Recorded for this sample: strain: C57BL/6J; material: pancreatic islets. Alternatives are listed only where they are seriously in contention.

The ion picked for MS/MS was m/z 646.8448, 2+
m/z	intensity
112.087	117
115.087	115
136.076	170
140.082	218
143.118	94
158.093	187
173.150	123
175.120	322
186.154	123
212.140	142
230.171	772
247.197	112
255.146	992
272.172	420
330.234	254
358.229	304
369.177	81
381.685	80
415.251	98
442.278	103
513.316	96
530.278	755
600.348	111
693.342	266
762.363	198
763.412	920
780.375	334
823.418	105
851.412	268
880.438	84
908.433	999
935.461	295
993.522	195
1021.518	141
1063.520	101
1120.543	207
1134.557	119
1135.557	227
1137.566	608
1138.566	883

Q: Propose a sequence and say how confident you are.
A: {"[TMT6plex]-QGN[Deamidated]YSAGLPR": "99%"}

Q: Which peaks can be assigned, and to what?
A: b7 (908.433) | y2-17 (255.146) | y7 (763.412) | whole tag (230.171) | b3 (530.278) | y2 (272.172) | b5 (780.375) | y1 (175.120) | b1 (358.229) | y9 (935.461) | b6 (851.412) | b4 (693.342) | a1 (330.234) | b5-18 (762.363) | a8 (993.522) | y1-17 (158.093) | Y immonium (136.076) | b8 (1021.518) | R-17 immonium (112.087) | y6 (600.348) | a6 (823.418) | y4 (442.278) | b2 (415.251) | y5 (513.316) | a7 (880.438)

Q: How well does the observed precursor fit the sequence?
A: With a calculated m/z of 646.8435, the error comes to +2.1 ppm.

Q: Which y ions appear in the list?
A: y1, y2, y4, y5, y6, y7 and y9.

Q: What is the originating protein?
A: Cell cycle control protein 50B (Tmem30b, Q8BHG3), residues 271 to 280.